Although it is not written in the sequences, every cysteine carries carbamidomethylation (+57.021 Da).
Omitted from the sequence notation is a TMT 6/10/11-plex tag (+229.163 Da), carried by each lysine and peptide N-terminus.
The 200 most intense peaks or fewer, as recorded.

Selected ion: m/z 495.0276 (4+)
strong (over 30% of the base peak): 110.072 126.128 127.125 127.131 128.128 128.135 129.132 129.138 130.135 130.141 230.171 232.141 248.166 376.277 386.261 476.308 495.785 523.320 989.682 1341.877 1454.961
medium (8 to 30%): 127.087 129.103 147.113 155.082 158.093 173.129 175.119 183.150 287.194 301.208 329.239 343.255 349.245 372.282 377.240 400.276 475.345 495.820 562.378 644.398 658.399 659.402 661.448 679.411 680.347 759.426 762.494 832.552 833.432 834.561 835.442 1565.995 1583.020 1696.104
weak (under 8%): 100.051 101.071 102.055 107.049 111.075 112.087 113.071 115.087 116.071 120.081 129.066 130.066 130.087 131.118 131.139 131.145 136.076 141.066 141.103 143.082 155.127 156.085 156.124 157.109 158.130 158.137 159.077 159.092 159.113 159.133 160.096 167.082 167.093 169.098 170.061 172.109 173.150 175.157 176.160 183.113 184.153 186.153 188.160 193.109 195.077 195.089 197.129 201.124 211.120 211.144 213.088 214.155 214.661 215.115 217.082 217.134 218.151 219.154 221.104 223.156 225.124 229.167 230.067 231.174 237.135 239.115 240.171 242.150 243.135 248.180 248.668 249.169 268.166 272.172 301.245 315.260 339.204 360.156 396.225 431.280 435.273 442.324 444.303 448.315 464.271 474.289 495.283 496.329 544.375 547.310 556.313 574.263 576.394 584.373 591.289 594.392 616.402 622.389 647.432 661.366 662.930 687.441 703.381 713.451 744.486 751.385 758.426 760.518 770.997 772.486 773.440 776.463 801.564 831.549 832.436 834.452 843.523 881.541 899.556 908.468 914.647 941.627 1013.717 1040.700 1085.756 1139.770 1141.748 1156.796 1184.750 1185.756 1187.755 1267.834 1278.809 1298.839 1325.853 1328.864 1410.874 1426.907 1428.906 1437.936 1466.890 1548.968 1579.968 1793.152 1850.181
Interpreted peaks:
- 376.277: y1 +K
- 475.345: y2 +V
- 562.378: y3 +S
- 661.448: y4 +V
- 762.494: y5 +T
- 899.556: y6 +H
- 377.240: b1 +F
- 476.308: b2 +V
- 644.398: b4 +PA
- 773.440: b5 +E
- 744.486: y5-H2O
- 881.541: y6-H2O
- 349.245: a1
- 448.315: a2
- 616.402: a4
- 102.055: immonium E
- 110.072: immonium H
- 120.081: immonium F
- 230.171: cleaved tag
- 126.128: reporter
- 127.125: reporter
- 127.131: reporter
- 128.128: reporter
- 128.135: reporter
- 129.132: reporter
- 129.138: reporter
- 130.135: reporter
- 130.141: reporter
- 131.139: reporter
- 131.145: reporter
- 111.075: immonium H M+1
- 231.174: cleaved tag M+1
Ranking:
  FVPAEM[+15.9949]GTHTVSVK (confident)
Monoisotopic mass: 1976.0807 Da
Error: +0.3 ppm
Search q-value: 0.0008
Protein: Filamin-A (FLNA, P21333)
Residues: 2202-2215
Residues the ladder does not order: P3-A4, M6-T8

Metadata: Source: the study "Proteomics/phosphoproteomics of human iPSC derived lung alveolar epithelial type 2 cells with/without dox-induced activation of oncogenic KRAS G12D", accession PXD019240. Taxonomy: Homo sapiens. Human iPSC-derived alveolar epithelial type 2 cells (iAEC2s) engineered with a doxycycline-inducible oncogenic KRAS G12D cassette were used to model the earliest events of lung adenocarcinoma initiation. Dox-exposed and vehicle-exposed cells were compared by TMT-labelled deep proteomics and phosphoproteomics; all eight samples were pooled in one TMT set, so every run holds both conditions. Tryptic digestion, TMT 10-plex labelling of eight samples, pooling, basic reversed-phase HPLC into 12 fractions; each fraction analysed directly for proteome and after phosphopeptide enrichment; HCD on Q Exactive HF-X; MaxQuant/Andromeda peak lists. The sample: strain: iPSC line with NKX2-1 GFP and SFTPC tdTomato reporters; material: iPSC-derived alveolar epithelial type 2 cells; genotype: doxycycline-inducible KRAS G12D in AAVS1; extract: whole proteome; tmt mix: doxycycline vs vehicle. The protease used was trypsin. What were the spectra measured on? Q Exactive HF-X. Fragment m/z values are singly charged equivalents where a charge could be assigned, and as recorded otherwise.